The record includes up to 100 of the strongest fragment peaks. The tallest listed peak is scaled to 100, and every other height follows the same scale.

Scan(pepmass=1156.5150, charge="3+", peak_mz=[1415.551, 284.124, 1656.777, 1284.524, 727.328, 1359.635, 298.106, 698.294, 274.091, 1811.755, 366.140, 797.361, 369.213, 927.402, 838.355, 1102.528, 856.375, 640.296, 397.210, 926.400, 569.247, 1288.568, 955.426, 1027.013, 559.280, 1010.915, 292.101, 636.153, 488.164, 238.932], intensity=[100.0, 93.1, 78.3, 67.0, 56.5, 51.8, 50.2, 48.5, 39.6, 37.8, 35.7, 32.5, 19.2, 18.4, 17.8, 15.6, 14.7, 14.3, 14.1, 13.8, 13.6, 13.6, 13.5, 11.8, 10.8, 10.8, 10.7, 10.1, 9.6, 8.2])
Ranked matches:
#1 SHC[Carbamidomethyl]IAEVENDEMPADLPSLAADFVESKDVC[Trioxidation]K (prob. 0.85)
Modifications: carbamidomethylation on C3 and trioxidation on C30; Formula: C144H227N37O56S3; Precursor mass error: +0.5 ppm; Explained intensity: 76%; Bonds covered: 13 of 30; Source protein: Albumin (ALB, P02768); Position in protein: 311-341
Explained peaks: 284.12 (internal PAD), 298.11 (y2), 369.21 (internal PSLA), 397.21 (internal PADL), 488.16 (internal ENDE), 569.25 (b5), 640.30 (y5), 698.29 (b6), 727.33 (y6), 797.36 (b7), 838.36 (y7-H2O), 856.38 (y7), 926.40 (b8), 955.43 (y8), 1284.52 (b11), 1288.57 (y11), 1415.55 (b12), 1656.78 (y15), 1811.76 (b16)

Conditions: Organism: Homo sapiens. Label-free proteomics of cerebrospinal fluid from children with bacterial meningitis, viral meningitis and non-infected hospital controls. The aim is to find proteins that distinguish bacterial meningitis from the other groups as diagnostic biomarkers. Proteolysis was carried out with trypsin. Recorded on Q Exactive. Note that fragments of known charge are reported as if singly charged.